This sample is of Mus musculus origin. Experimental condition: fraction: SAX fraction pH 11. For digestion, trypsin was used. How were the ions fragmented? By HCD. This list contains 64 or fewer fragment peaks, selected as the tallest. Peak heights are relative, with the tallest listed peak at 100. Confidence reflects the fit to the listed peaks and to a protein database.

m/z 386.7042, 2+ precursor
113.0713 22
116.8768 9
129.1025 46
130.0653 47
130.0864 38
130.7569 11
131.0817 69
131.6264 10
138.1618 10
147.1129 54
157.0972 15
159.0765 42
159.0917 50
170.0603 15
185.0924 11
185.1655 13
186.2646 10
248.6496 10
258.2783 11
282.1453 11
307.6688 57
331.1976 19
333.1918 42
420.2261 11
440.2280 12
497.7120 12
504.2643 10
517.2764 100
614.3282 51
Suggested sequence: ASPPSWK, probability 99%
Modified residues: none
Chemical formula: C36H53N9O10
Mass error: +3.0 ppm
Explained intensity: 73%
Cleavages seen: 5 of 6
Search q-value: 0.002
Taxon: Mus musculus
Labelled peaks: 147.1129 is y1+; 333.1918 is y2+; 420.2261 is y3+; 517.2764 is y4+; 614.3282 is y5+; 307.6688 is y5++; 159.0765 is b2+; 129.1025 is y1-H2O+; 130.0864 is y1-NH3+; 131.0817 is a2+; 157.0972 is int(SP-CO); 185.0924 is int(SP); 282.1453 is int(SPP); 159.0917 is W immonium